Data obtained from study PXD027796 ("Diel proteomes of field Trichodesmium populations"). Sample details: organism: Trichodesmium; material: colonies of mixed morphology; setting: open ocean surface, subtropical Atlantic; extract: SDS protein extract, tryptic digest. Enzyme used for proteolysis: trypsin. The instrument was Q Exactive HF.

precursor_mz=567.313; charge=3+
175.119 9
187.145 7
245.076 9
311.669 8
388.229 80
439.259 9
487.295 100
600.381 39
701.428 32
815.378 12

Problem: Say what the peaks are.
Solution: 175.119 (y1), 245.076 (b2), 388.229 (y3), 487.295 (y4), 600.381 (y5), 701.428 (y6), 815.378 (b7)

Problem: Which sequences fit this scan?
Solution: {"EDIEKEALATLVVNR": "very strong"}